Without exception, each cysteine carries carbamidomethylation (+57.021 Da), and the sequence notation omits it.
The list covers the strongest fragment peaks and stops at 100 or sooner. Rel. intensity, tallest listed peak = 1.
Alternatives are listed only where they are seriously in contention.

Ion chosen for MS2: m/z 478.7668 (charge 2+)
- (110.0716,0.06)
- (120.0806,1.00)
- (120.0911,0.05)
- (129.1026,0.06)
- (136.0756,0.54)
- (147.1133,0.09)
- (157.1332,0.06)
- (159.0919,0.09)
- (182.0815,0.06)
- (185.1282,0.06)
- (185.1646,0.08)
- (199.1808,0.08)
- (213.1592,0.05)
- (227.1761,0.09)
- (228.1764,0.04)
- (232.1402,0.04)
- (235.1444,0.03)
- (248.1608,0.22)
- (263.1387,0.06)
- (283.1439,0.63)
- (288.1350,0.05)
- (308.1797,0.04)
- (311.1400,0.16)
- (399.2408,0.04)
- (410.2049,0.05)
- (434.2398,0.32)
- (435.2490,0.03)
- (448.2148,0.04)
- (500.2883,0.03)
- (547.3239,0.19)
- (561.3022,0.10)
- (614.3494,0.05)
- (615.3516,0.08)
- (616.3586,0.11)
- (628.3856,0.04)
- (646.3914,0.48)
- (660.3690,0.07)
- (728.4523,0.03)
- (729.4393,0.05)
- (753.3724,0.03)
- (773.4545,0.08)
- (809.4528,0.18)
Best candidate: FYVIWTK (99%)
Formula: C50H69N9O10
Calculated monoisotopic mass: 955.5167 Da
Bonds covered: 6 of 6
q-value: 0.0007
Measured neutral mass: 955.519 Da
Stretches of unproven order: none
Ion assignments: 120.0806 = imm(F) | 129.1026 = y1-H2O | 136.0756 = imm(Y) | 147.1133 = y1 | 159.0919 = imm(W) | 185.1646 = internal-VI-CO | 213.1592 = internal-VI | 235.1444 = internal-YV-CO | 248.1608 = y2 | 263.1387 = internal-YV | 283.1439 = a2 | 288.1350 = internal-WT | 311.1400 = b2 | 399.2408 = internal-VIW | 410.2049 = b3 | 434.2398 = y3 | 500.2883 = internal-VIWT | 547.3239 = y4 | 628.3856 = y5-H2O | 646.3914 = y5 | 809.4528 = y6

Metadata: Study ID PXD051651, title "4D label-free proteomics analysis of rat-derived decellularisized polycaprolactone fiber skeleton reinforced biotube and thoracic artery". organism=Rattus norvegicus. The study profiles the proteins in two decellularized rat-derived scaffolds to judge their capacity to induce vascular regeneration as vascular grafts. It compares a decellularized polycaprolactone fiber skeleton reinforced biotube with decellularized thoracic artery using label-free proteomics. Conditions of this sample: material: decellularized polycaprolactone fiber reinforced biotube. enzyme=trypsin. Fragment spectra were generated by HCD and measured on Orbitrap Fusion.